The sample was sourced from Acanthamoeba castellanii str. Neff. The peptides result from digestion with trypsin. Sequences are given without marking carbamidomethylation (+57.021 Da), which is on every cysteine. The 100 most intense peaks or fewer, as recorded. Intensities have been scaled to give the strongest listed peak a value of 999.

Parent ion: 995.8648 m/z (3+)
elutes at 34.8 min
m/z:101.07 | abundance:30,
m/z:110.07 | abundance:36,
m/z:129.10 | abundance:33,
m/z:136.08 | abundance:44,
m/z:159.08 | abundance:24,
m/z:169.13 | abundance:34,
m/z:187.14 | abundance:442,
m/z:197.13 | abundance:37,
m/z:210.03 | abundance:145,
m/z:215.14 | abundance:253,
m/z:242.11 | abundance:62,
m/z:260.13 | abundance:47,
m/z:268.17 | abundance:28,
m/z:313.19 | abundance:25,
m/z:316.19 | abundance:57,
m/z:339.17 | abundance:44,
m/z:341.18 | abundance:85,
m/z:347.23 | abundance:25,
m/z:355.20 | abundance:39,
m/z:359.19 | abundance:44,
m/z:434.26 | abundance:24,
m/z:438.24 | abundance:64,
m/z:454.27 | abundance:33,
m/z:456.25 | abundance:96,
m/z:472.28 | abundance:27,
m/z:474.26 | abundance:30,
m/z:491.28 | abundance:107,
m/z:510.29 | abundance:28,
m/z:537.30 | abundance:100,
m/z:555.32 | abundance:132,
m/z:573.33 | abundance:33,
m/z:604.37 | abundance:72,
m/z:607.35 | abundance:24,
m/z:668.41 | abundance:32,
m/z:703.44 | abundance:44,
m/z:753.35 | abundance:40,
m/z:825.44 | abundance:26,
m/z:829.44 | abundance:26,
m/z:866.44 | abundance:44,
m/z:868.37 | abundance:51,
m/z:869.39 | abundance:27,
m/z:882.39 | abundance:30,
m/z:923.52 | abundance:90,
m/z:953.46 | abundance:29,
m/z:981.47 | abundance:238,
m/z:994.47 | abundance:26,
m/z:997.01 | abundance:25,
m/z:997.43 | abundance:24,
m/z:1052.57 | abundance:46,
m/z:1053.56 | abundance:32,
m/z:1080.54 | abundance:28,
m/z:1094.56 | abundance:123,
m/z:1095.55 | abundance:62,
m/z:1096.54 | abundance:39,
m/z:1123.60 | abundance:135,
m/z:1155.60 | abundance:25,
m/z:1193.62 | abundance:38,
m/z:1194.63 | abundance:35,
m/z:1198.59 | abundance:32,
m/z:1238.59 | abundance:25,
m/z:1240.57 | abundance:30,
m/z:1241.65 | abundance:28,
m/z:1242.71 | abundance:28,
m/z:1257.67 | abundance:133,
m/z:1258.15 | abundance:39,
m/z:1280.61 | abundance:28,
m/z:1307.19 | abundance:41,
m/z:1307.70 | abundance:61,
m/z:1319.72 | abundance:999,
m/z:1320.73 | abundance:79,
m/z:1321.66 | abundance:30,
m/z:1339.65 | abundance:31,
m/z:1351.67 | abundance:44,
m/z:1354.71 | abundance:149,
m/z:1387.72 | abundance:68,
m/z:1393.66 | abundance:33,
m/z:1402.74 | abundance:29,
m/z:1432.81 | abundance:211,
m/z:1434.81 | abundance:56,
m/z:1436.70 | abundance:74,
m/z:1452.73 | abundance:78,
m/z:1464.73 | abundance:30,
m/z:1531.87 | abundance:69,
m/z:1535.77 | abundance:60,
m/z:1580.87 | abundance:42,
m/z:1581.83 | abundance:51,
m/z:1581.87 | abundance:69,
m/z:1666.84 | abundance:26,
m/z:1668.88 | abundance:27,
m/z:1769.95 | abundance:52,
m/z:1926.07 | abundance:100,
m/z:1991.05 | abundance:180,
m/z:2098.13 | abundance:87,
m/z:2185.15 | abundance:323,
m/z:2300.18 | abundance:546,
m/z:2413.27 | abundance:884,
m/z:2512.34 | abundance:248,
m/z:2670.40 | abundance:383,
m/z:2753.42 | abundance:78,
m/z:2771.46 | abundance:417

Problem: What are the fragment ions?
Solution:
immonium H: 110.07
y1-H2O: 129.10
immonium Y: 136.08
int(TG): 159.08
a2: 187.14
b2-H2O: 197.13
b2: 215.14
int(TGT-H2O): 242.11
int(TGT): 260.13
int(PVA): 268.17
b3: 316.19
y3: 347.23
b4-H2O: 355.20
int(TGTV): 359.19
y4: 434.26
b5-H2O: 456.25
b5: 474.26
y5: 491.28
b6-H2O: 555.32
b6: 573.33
y6: 604.37
y7: 703.44
y9: 923.52
y10: 1052.57
y11: 1123.60
b13-H2O: 1198.59
y26²⁺: 1307.19
y26²⁺ isotope: 1307.70
y13: 1319.72
y13 isotope: 1320.73
y14: 1432.81
b15-H2O: 1436.70
y15: 1531.87
b16-H2O: 1535.77
y19: 1926.07
y21: 2098.13
y22: 2185.15
y23: 2300.18
y24: 2413.27
y25: 2512.34
y27: 2670.40
y28-H2O: 2753.42
y28: 2771.46

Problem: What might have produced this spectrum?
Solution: TLTGTVIDSGDGVTHVIPVAEGYVIGSSIK (prob. 0.99)

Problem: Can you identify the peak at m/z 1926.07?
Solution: m/z 1926.07 is labelled y19, which refers to the last 19 residues (GVTHVIPVAEGYVIGSSIK), charge 1+.

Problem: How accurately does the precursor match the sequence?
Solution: Taking 995.8642 as the calculated m/z, the error equals +0.6 ppm.

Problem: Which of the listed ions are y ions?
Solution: y3, y4, y5, y6, y7, y9, y10, y11, y13, y14, y15, y19, y21, y22, y23, y24, y25, y26, y27 and y28.